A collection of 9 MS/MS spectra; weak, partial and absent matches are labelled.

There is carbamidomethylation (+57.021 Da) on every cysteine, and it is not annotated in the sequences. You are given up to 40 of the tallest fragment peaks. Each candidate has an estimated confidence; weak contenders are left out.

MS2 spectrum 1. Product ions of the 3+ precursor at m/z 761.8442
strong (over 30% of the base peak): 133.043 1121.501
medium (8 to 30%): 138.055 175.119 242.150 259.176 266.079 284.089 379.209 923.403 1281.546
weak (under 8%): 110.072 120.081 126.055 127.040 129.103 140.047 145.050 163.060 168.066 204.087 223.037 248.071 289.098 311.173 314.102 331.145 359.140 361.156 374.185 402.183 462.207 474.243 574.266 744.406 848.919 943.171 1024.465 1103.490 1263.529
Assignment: no confident match

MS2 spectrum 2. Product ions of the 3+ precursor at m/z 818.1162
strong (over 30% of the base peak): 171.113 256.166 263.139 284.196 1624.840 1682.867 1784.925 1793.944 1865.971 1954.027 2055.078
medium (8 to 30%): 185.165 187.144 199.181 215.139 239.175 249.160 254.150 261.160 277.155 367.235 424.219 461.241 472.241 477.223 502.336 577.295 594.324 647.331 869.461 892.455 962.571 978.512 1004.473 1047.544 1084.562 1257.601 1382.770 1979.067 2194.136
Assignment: unidentified

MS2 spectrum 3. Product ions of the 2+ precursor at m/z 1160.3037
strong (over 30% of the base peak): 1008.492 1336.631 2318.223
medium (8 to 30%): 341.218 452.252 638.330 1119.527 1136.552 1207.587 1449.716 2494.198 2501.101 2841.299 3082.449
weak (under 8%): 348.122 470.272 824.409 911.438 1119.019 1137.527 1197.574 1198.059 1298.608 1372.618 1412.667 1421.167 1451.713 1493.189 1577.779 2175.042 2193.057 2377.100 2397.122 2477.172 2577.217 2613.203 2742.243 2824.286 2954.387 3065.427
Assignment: none found

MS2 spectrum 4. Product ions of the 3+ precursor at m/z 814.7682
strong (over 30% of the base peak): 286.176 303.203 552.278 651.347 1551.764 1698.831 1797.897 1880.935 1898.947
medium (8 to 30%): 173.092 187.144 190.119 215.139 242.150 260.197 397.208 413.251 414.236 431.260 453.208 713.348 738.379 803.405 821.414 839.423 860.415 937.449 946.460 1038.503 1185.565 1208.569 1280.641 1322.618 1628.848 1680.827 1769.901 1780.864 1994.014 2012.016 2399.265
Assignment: none found

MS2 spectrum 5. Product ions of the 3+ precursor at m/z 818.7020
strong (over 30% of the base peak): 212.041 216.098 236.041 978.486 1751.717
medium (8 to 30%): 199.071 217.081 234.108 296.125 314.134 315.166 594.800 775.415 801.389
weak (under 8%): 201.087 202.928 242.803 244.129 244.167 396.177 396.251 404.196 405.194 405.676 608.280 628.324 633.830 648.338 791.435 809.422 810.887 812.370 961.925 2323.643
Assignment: AEPSEPADDKQDEPNGAAEVAVQS, about even, 60%; other, about even, 40%
Labelled peaks: 201.087 b2; 216.098 y2-18; 217.081 y2-17; 234.108 y2; 296.125 int(EPS-18); 314.134 int(EPS); 315.166 y3-18; 961.925 y19-18^2+; 1751.717 b17

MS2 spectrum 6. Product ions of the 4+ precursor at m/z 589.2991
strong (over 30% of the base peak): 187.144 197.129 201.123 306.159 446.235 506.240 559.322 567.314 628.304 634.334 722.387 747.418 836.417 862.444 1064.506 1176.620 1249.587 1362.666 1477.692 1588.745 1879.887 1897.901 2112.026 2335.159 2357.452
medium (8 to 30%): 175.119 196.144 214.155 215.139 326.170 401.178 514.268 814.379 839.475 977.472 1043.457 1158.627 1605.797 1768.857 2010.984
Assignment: ILNTSDDKLGEMIYPVGFWR, less likely, 30%; GEYRKIFCLCAPAVEVGDIR at M+1, less likely, 25%; other, about even, 45%
Labelled peaks (first sequence): 175.119 y1; 1064.506 y18^2+

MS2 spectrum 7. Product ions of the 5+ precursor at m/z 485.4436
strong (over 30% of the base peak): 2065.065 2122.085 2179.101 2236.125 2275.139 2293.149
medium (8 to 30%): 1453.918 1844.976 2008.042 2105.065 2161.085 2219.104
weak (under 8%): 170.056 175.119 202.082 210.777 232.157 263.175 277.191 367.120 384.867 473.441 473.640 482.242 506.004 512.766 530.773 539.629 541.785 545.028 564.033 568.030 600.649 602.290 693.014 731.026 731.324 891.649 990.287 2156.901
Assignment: no peptide assigned

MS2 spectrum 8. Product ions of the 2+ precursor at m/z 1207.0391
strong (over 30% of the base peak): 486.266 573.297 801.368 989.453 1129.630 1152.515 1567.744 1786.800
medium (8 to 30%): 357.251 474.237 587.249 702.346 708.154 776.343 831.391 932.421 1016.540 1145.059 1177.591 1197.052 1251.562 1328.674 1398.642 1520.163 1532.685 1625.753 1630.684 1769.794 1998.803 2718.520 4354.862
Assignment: no reliable match

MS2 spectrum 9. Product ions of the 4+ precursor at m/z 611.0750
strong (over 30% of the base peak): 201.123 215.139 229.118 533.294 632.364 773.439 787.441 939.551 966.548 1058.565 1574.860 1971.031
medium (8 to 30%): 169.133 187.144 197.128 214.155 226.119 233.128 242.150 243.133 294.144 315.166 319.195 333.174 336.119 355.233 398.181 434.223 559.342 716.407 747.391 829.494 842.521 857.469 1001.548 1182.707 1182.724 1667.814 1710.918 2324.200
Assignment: none found

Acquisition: The sample is from Nematostella vectensis. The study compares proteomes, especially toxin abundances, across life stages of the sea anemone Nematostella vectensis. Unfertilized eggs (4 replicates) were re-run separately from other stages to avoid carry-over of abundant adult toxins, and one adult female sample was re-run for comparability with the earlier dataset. The protease here was trypsin. The instrument in this experiment was Q Exactive. Peaks come from MaxQuant's processed lists, in which most multiply charged fragments are given as 1+.